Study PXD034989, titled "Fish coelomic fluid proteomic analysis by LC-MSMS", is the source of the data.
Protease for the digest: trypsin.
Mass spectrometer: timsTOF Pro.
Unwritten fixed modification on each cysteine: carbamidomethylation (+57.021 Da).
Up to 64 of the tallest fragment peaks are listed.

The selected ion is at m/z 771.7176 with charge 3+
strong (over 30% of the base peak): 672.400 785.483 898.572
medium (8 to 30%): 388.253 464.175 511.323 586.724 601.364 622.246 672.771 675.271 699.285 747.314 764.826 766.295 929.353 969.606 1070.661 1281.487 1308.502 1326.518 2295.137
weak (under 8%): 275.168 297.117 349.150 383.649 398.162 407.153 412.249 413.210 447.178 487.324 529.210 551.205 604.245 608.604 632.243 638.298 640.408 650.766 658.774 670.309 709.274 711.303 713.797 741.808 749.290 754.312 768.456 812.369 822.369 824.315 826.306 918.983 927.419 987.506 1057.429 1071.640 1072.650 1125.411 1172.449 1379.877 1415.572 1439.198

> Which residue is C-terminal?
It is lysine (K).

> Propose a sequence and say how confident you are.
YGQDSSQYQDATAILANVLQK
Match probability: 99%

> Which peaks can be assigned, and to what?
275.168  y2
349.150  b3
388.253  y3
407.153  int(YQD)
464.175  b4
487.324  y4
551.205  b5
601.364  y5
672.400  y6
766.295  b7
768.456  y7-17
785.483  y7
898.572  y8
929.353  b8
969.606  y9
1057.429  b9
1070.661  y10
1172.449  b10
1326.518  b12-18
1415.572  b13

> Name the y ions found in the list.
y2, y3, y4, y5, y6, y7, y8, y9 and y10.